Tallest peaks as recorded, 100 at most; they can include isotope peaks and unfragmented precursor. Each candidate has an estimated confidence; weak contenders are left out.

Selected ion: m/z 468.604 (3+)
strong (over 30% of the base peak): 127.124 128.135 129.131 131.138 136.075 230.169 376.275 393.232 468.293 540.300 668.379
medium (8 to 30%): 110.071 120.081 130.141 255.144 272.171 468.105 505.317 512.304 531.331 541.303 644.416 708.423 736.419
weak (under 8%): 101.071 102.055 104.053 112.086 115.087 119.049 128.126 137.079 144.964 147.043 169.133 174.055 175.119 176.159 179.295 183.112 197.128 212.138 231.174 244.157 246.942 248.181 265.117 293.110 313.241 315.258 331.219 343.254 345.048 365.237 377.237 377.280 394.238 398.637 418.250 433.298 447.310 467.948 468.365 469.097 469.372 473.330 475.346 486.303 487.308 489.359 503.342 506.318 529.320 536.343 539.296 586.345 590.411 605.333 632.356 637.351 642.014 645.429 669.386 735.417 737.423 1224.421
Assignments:
376.275	y1
505.317	y2
668.379	y3
393.232	b1
540.300	b2
637.351	b3
736.419	b4
487.308	y2-H2O
244.157	y2-H2O(2+)
365.237	a1
512.304	a2
708.423	a4
169.133	PV-CO internal
197.128	PV internal
265.117	YE-CO internal
293.110	YE internal
102.055	imm E
120.081	imm F
136.075	imm Y
230.169	intact tag
127.124	reporter
128.126	reporter
128.135	reporter
129.131	reporter
130.141	reporter
131.138	reporter
137.079	imm Y M+1
231.174	intact tag M+1
377.280	y1 M+1
394.238	b1 M+1
506.318	y2 M+1
541.303	b2 M+1
669.386	y3 M+1
737.423	b4 M+1
Match: (tmt)-YFPVYEK(tmt)
Probability: 98%
Matched intensity: 69%
Bond coverage: 6 of 6
Source protein: Glutathione S-transferase (Q08393)
Species: Gallus gallus
Order not fixed by the main ion series: none

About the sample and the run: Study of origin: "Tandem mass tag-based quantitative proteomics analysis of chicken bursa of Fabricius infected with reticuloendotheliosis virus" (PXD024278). The origin of the sample is Gallus gallus. Recorded for this sample: strain: specific-pathogen-free chicken; material: bursa of Fabricius; fraction: 8. The digesting enzyme was trypsin. Instrument: Q Exactive Plus; fragmentation: HCD.